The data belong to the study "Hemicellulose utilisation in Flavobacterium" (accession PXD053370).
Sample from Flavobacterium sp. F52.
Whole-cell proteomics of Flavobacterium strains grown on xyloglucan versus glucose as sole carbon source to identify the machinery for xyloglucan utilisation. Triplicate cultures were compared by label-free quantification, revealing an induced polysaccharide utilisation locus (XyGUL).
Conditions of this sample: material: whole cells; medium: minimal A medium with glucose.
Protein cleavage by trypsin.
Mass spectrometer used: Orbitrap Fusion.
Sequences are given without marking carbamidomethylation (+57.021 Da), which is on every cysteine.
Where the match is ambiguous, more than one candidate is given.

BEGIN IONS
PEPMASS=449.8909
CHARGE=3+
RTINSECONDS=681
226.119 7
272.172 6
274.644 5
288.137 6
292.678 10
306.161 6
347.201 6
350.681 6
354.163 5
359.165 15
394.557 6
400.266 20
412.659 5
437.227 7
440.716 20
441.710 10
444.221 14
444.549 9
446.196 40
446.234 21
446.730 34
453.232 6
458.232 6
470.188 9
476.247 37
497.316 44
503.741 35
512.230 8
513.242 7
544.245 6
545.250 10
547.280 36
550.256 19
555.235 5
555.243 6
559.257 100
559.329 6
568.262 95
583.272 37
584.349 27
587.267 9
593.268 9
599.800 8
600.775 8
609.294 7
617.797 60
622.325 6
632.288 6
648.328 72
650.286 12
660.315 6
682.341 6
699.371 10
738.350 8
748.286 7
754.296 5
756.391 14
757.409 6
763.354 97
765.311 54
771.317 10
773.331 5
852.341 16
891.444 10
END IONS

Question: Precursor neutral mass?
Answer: That works out to 1346.651 Da: (m/z − 1.00728) × 3.

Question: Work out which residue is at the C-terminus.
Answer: Arginine (R)

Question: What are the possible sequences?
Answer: LVEDKDTAETAR [very likely, 90%]

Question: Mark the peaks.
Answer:
| m/z | ion |
|---|---|
| 559.26 | y10-H2O++ |
| 763.35 | y7 |
| 568.26 | y10++ |
| 648.33 | y6 |
| 617.80 | y11++ |
| 476.25 | y4 |
| 547.28 | y5 |
| 503.74 | y9++ |
| 446.23 | y8++ |
| 444.22 | prec-NH3+++ |
| 891.44 | y8 |
| 437.23 | y8-H2O++ |
| 350.68 | b6++ |
| 347.20 | y3 |
| 682.34 | b6-H2O |
| 458.23 | y4-H2O |

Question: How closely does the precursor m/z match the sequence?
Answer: With a calculated m/z of 449.8965, the error comes to -12.5 ppm.

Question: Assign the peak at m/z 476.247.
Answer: m/z 476.247 is labelled y4, which refers to the last 4 residues (ETAR), charge 1+.

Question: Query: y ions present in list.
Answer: y3, y4, y5, y6, y7, y8, y9, y10 and y11.